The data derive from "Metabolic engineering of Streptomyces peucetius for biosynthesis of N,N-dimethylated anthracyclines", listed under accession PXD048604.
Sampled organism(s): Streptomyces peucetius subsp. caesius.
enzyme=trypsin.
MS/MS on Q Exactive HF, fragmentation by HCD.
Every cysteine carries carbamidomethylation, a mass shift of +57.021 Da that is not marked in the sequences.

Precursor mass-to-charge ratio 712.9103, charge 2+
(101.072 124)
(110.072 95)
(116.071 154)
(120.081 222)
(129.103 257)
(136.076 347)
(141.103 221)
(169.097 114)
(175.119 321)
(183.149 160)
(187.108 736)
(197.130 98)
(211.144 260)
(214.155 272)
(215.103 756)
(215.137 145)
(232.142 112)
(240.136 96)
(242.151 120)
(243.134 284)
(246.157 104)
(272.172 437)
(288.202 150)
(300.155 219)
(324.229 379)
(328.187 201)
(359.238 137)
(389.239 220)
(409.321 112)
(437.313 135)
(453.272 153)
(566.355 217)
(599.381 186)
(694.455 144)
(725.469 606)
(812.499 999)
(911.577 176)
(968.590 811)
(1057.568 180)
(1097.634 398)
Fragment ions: 175.119 -> y1; 246.157 -> y2; 359.238 -> y3; 725.469 -> y7; 812.499 -> y8; 911.577 -> y9; 968.590 -> y10; 1097.634 -> y11; 215.103 -> b2; 328.187 -> b3; 187.108 -> a2; 197.130 -> internal PV; 243.134 -> internal LE; 300.155 -> internal LEG
Putative IDs: {"DVLEGVSPVAVLAR": "99%"}
Formula: C63H109N17O20; Matched intensity: 54%; Bond coverage: 9 of 13; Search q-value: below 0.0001; Taxon: Streptomyces peucetius; Neutral mass: 1423.806 Da; Order taken from the database: D1-V2, P8-V11